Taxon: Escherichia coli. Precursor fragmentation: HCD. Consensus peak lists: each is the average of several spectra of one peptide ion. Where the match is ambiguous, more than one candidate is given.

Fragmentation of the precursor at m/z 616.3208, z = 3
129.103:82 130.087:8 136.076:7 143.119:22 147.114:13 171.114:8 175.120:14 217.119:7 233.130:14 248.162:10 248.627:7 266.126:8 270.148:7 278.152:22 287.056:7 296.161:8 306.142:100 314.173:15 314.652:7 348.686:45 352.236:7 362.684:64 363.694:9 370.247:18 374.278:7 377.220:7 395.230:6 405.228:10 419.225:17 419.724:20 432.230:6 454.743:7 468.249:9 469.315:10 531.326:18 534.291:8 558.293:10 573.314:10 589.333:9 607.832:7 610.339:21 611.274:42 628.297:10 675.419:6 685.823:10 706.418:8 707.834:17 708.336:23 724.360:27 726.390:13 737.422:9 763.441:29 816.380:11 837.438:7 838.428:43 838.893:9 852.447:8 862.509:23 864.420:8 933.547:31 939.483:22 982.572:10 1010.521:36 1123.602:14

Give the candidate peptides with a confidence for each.
1. RAMHDIIASDTFDKVK [0.99]

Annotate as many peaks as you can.
129.103 y1-H2O | 130.087 y1-NH3 | 147.114 y1 | 248.627 b4++ | 306.142 b5++ | 362.684 b6++ | 374.278 y3 | 419.225 b7++ | 454.743 b8++ | 611.274 b5 | 724.360 b6 | 737.422 y6 | 837.438 b7 | 852.447 y7 | 939.483 y8 | 1010.521 y9 | 1123.602 y10

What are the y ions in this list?
y1, y3, y6, y7, y8, y9 and y10.